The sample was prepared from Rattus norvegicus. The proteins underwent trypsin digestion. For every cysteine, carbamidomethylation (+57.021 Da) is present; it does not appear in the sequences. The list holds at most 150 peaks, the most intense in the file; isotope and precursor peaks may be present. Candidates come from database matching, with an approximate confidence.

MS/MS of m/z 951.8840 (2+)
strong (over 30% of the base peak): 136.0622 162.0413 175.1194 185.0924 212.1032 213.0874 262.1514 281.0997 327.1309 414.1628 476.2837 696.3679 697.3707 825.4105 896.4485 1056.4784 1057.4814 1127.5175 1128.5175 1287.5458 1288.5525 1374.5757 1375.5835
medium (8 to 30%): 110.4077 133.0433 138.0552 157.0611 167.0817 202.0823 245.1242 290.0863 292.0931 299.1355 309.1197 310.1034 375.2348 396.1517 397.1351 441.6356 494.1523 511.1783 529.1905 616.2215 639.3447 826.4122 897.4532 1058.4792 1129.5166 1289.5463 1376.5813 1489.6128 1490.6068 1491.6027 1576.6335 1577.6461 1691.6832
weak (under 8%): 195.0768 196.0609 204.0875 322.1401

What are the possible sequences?
DPNSDSCACAEGYTLSR
Confidence in the match: very strong

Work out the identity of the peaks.
696.3679 is y6, 185.0924 is a2, 212.1032 is int PN, 1127.5175 is y10, 896.4485 is y8, 1056.4784 is y9, 1375.5835 is y12+i, 1374.5757 is y12, 262.1514 is y2, 414.1628 is b4, 1287.5458 is y11, 476.2837 is y4, 1128.5175 is y10+i, 213.0874 is b2, 697.3707 is y6+i, 1057.4814 is y9+i, 175.1194 is y1, 1288.5525 is y11+i, 327.1309 is b3, 825.4105 is y7, 397.1351 is b4-NH3, 1576.6335 is y14, 897.4532 is y8+i, 1577.6461 is y14+i, 529.1905 is b5, 1489.6128 is y13, 826.4122 is y7+i, 396.1517 is b4-H2O, 202.0823 is int NS, 375.2348 is y3, 1376.5813 is y12+2i, 309.1197 is b3-H2O, 310.1034 is b3-NH3, 1058.4792 is y9+2i, 299.1355 is a3, 616.2215 is b6, 133.0433 is imm C(cam), 1490.6068 is y13+i, 1129.5166 is y10+2i, 1289.5463 is y11+2i, 511.1783 is b5-H2O, 639.3447 is y5, 1491.6027 is y13+2i, 245.1242 is y2-NH3, 322.1401 is int GYT, 195.0768 is b2-H2O

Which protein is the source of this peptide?
Pro-epidermal growth factor (Egf, A0A1W2Q6M4), residues 334 to 350.

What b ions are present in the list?
b2, b3, b4, b5 and b6.

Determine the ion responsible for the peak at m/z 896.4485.
The peak at m/z 896.4485 is y8: the last 8 residues (AEGYTLSR), charge 1+.

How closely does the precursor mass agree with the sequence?
The computed m/z is 951.8833; the error is therefore +0.8 ppm.